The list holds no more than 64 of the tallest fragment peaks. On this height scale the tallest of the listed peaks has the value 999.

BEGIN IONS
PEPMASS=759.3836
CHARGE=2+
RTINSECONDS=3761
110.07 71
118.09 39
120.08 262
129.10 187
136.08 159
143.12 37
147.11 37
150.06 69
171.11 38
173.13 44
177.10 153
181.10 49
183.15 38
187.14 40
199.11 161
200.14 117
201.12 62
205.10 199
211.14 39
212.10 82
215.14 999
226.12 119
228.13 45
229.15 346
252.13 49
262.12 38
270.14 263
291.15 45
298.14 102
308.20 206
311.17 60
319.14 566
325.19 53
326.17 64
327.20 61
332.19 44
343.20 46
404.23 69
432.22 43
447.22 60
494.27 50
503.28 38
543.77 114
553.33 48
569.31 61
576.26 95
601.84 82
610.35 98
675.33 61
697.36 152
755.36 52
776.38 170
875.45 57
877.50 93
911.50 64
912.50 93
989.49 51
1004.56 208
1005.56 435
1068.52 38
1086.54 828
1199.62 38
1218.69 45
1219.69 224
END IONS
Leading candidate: GFNLPNVTVEDQGK
Match probability: 99%
Next best: none in contention
Precursor mass error: +0.3 ppm
Species: Caenorhabditis elegans
Precursor neutral mass: 1516.753 Da
Peptide ends: one end was not made by the enzyme
Peak labels:
| m/z | ion |
|---|---|
| 147.11 | y1 |
| 332.19 | y3 |
| 447.22 | y4 |
| 576.26 | y5 |
| 675.33 | y6 |
| 776.38 | y7 |
| 875.45 | y8 |
| 989.49 | y9 |
| 1086.54 | y10 |
| 543.77 | y10++ |
| 1199.62 | y11 |
| 205.10 | b2 |
| 319.14 | b3 |
| 432.22 | b4 |
| 129.10 | y1-H2O |
| 1068.52 | y10-H2O |
| 177.10 | a2 |
| 291.15 | a3 |
| 404.23 | a4 |
| 311.17 | internal PNV |
| 325.19 | internal NLP |
| 120.08 | imm(F) |

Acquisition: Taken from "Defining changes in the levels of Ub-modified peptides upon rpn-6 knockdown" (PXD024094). The sample under study is from Caenorhabditis elegans. Sample details: material: whole worms; genotype: wild type; time: day 5 of adulthood; extract: diGly (K-ε-GG) peptide enrichment; treatment: rpn-6 RNAi. Peptides were generated by digestion with trypsin. Mass spectrometer Q Exactive HF, fragmentation HCD.